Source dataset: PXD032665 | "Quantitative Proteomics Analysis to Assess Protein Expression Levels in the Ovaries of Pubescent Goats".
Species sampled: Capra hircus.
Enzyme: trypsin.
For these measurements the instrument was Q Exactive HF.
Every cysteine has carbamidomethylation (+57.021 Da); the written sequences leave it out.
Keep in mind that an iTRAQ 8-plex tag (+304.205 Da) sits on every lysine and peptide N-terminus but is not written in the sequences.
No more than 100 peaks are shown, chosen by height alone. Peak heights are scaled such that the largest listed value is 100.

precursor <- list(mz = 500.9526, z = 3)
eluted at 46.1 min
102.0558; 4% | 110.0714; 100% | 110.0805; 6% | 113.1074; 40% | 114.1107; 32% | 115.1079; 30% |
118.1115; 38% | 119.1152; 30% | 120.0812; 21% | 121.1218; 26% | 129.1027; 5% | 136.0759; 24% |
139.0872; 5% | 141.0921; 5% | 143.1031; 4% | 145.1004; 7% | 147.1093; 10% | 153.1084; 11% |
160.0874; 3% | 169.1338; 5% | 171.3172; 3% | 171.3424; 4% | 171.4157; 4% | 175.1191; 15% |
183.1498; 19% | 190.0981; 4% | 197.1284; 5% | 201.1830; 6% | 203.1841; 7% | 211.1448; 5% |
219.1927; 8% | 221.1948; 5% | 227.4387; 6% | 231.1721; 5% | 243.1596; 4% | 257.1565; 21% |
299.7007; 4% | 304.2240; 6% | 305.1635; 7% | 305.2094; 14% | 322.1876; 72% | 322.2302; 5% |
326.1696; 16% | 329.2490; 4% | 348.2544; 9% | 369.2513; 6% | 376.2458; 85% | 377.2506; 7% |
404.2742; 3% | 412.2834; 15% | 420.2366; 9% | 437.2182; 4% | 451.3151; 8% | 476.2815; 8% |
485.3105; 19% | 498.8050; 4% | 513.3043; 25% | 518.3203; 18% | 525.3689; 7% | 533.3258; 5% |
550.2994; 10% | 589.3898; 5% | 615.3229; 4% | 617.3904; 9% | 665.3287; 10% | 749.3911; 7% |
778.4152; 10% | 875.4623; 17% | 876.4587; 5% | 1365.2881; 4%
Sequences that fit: {"AHLPLDIN(+0.98)FR": "near certain"}
Elemental formula: C62[13C]7H109N18[15N]O18
Precursor mass error: -2.9 ppm
Explained intensity: 68%
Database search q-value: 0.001
Source protein: Laminin subunit alpha-4 (LAMA4, A0A452FAG1)
Taxon: Capra hircus
Stretches of unproven order: none
Identified fragments: 175.12 [y1] | 322.19 [y2] | 437.22 [y3] | 550.30 [y4] | 665.33 [y5] | 778.42 [y6] | 875.46 [y7] | 376.25 [b1] | 513.30 [b2] | 257.16 [b2^2] | 476.28 [b6^2] | 305.16 [y2-17] | 348.25 [a1] | 485.31 [a2] | 183.15 [internal-LP-28] | 211.14 [internal-LP] | 326.17 [internal-PLD] | 110.07 [Imm-H] | 113.11 [tag reporter] | 114.11 [tag reporter] | 115.11 [tag reporter] | 118.11 [tag reporter] | 119.12 [tag reporter] | 121.12 [tag reporter] | 377.25 [b1 iso1] | 876.46 [y7 iso1]